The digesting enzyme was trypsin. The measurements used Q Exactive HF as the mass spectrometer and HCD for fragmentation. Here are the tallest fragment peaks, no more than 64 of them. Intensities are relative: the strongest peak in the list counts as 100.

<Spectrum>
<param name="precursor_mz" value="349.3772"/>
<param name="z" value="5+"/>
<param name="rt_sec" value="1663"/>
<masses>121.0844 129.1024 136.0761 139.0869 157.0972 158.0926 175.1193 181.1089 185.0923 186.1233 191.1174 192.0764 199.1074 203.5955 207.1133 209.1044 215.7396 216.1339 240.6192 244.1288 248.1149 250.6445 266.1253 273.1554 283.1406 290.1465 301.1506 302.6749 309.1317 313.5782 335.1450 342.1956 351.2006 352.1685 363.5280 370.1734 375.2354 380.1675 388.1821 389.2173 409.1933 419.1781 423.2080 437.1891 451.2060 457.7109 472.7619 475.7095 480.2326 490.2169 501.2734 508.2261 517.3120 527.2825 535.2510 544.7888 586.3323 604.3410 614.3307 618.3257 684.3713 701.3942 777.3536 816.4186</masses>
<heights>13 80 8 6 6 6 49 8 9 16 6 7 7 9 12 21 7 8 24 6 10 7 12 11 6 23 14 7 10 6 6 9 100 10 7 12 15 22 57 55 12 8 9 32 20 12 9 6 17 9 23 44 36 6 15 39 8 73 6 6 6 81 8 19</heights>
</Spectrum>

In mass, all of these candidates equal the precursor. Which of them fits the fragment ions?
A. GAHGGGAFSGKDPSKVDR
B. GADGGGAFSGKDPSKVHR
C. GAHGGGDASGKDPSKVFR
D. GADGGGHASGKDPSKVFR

Chosen: A (GAHGGGAFSGKDPSKVDR).

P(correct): 0.99
Fragment matches: 351.2006 (y6^2+); 701.3942 (y6); 604.3410 (y5); 388.1821 (internal-SGKD); 389.2173 (y3); 175.1193 (y1); 508.2261 (b7); 544.7888 (y10^2+); 517.3120 (y4); 437.1891 (b6); 290.1465 (y2); 501.2734 (y9^2+); 380.1675 (b5); 209.1044 (internal-AH); 816.4186 (y7); 480.2326 (a7); 186.1233 (internal-GK); 301.1506 (internal-GKD); 409.1933 (a6); 266.1253 (b3); 273.1554 (internal-SGK); 309.1317 (internal-HGGG); 248.1149 (b3-18); 342.1956 (y6-18^2+); 185.0923 (internal-PS); 490.2169 (b7-18); 472.7619 (y8^2+); 419.1781 (b6-18); 586.3323 (y5-18); 181.1089 (internal-AH-28); 216.1339 (internal-SK); 363.5280 (y10^3+); 250.6445 (y4-17^2+); 302.6749 (y5^2+); 618.3257 (y11^2+); 244.1288 (internal-KD); 157.0972 (internal-PS-28); 684.3713 (y6-17); 158.0926 (y1-17); 527.2825 (internal-PSKVD)